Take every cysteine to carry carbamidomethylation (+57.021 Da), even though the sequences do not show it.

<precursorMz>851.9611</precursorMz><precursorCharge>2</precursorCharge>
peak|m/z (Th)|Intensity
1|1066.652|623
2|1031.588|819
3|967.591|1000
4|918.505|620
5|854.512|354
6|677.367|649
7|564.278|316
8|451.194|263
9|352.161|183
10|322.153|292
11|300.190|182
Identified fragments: y2 322.153, y3 451.194, y4 564.278, y5 677.367, y7-CH4SO 854.512, y7 918.505, y8-CH4SO 967.591, y8 1031.588, y9-CH4SO 1066.652
Likeliest peptide: AAGSTGQVLLQLLEM(ox)R
Reliability: 90%
Modified residues: oxidation on M15; Monoisotopic mass: 1701.9084 Da; Explained intensity: 93%; Bonds covered: 6 of 15; Order not fixed by the main ion series: A1-V8, L10-Q11, M15-R16

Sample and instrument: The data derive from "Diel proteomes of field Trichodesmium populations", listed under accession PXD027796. Field populations of the nitrogen-fixing cyanobacterium Trichodesmium were sampled over a diel cycle in the subtropical Atlantic to follow day-night oscillations of the proteome. Colonies were collected in biological triplicate at several time points, and the study asks how photosynthesis and nitrogen fixation can occur together during the day. The sample: organism: Trichodesmium; material: colonies of mixed morphology; setting: open ocean surface, subtropical Atlantic; extract: SDS protein extract, tryptic digest. Peptides were generated by digestion with trypsin. Data acquired on Q Exactive HF.